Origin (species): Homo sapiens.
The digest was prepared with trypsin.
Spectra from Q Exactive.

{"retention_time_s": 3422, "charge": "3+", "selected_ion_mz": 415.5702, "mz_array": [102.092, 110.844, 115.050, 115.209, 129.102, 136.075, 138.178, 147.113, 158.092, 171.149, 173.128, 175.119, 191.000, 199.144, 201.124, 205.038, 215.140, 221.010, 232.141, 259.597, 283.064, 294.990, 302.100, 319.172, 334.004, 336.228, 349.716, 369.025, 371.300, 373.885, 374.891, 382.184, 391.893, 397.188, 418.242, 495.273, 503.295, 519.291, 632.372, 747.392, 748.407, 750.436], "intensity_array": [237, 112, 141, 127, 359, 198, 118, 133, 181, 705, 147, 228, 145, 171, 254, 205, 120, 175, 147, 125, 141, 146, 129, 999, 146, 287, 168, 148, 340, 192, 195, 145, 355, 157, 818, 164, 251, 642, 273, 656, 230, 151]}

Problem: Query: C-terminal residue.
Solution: Arginine, R.

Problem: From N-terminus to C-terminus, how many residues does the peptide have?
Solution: Residues: 11.

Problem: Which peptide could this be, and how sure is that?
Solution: VVGK(gg)DLTVSGR
Match confidence: confident, 99%

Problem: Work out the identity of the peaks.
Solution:
ion	m/z
y1-NH3	158.092
a2	171.149
int TV-CO	173.128
y1	175.119
b2	199.144
int TV	201.124
int LT	215.140
y2	232.141
y3	319.172
y4	418.242
y8^2	495.273
y5	519.291
y6	632.372
y7	747.392

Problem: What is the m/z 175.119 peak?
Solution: At m/z 175.119 the ion is y1, which denotes the last residue (R), charge 1+.

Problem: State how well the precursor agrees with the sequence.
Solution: The calculated m/z equals 415.5701; accordingly, the error equals +0.3 ppm.